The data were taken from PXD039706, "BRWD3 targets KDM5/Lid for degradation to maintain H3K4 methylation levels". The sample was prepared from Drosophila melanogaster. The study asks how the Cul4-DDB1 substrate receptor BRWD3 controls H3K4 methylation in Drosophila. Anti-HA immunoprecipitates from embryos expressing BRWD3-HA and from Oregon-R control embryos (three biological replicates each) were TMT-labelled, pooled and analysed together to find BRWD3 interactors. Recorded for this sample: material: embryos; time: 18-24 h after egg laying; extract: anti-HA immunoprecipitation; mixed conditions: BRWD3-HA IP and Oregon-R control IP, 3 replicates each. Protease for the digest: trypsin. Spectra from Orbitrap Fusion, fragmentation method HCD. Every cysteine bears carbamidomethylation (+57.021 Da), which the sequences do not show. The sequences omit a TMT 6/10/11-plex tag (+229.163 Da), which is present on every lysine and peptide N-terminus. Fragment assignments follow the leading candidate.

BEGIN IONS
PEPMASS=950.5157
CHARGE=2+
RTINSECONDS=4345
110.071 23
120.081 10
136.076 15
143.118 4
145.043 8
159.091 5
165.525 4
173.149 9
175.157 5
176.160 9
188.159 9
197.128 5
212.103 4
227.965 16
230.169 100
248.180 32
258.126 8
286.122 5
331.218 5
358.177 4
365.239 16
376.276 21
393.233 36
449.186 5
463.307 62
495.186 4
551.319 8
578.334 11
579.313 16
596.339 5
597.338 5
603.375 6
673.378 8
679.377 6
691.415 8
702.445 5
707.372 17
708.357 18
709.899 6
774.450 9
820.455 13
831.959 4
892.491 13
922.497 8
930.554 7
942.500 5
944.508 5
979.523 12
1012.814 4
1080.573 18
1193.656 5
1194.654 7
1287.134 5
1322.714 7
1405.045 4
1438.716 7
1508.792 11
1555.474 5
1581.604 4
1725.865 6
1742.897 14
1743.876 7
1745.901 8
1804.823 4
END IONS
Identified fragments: 136.076 is imm(Y), 159.091 is imm(W), 230.169 is cleaved tag, 365.239 is a1, 376.276 is y1, 393.233 is b1, 463.307 is y2, 551.319 is a2, 578.334 is y3, 579.313 is b2, 597.338 is y9++, 679.377 is a3, 691.415 is y4, 707.372 is b3, 820.455 is b4, 892.491 is y6, 979.523 is y7, 1080.573 is y8, 1193.656 is y9, 1194.654 is y9 13C
Peptide: YWQLTSSNLDSK
Conf.: 99%
Modified residues: only the fixed ones
Formula: C80[13C]8H136N18[15N]2O26
Mass error: +1.3 ppm
Bonds covered: 10 of 11
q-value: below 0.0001
Order not shown by the fragments: S7-N8